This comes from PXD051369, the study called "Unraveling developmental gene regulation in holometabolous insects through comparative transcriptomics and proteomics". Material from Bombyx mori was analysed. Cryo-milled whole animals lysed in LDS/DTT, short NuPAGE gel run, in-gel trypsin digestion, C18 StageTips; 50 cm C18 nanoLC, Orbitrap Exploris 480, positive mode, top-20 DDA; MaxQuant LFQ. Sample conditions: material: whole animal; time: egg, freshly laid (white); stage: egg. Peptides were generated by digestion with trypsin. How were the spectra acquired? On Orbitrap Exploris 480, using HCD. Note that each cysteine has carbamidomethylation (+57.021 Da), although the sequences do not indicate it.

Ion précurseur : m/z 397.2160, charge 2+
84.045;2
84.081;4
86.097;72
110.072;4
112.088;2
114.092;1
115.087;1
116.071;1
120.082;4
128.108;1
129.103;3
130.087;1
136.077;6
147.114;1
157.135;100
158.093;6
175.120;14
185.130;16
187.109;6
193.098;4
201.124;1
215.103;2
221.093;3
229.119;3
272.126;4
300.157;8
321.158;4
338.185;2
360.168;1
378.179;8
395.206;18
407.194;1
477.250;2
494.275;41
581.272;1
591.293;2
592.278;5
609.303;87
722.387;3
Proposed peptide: AIDVGYR (prob. 99%)
Formula: C35H56N10O11
Theoretical neutral mass: 792.4130 Da
Error: +5.6 ppm
Backbone bonds with an ion: 6 of 6
Precursor neutral mass: 792.417 Da
Ion assignments: 86.10 imm. L/I; 112.09 imm. R-17; 136.08 imm. Y; 157.14 a(2); 158.09 y(1)-17; 175.12 y(1); 185.13 b(2); 187.11 internal DV-28; 193.10 internal GY-28; 201.12 internal ID-28; 215.10 internal DV; 221.09 internal GY; 229.12 internal ID; 272.13 internal DVG; 300.16 b(3); 321.16 y(2)-17; 338.19 y(2); 378.18 y(3)-17; 395.21 y(3); 477.25 y(4)-17; 494.28 y(4); 591.29 y(5)-18; 592.28 y(5)-17; 609.30 y(5); 722.39 y(6)